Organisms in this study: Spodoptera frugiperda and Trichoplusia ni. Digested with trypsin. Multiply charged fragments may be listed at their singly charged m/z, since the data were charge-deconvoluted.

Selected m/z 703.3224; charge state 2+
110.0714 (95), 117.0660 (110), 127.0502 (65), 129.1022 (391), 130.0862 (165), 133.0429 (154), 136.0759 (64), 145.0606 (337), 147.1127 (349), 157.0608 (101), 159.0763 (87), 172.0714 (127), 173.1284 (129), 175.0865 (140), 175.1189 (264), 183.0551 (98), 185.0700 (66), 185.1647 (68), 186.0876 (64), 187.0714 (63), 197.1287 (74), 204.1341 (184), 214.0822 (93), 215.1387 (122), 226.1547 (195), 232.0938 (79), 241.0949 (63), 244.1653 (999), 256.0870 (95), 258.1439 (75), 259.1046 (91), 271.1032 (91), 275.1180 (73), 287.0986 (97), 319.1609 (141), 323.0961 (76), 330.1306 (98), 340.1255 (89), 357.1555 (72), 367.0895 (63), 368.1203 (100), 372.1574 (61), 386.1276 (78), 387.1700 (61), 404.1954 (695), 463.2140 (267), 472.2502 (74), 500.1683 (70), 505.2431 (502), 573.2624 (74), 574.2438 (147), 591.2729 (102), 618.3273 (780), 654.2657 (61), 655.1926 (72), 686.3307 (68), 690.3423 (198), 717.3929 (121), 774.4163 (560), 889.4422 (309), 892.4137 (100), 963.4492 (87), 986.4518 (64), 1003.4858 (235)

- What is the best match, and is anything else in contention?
  #1 SGSGNNN[Deamidated]GVLTC[Carbamidomethyl]PK - almost certain

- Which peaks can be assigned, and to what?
  244.17: y2
618.33: y5
404.20: y3
774.42: y7
505.24: y4
129.10: y1-H2O
147.11: y1
145.06: b2
889.44: y8
1003.49: y9
226.15: y2-H2O
130.09: y1-NH3
133.04: immonium C(cam)
172.07: int. GN
215.14: int. LT
717.39: y6
117.07: a2
287.10: int. NN[Deamidated]G
214.08: b3-H2O
259.10: int. SGN
271.10: b4-H2O
232.09: b3
386.13: b5-NH3
197.13: int. LT-H2O
500.17: b6-NH3
127.05: b2-H2O
986.45: y9-NH3
241.09: int. SGN-H2O
387.17: y3-NH3

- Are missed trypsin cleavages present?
  No.

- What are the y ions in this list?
  y1, y2, y3, y4, y5, y6, y7, y8 and y9.

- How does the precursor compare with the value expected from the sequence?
  From the calculated m/z, 703.3224, an error of -0.1 ppm follows.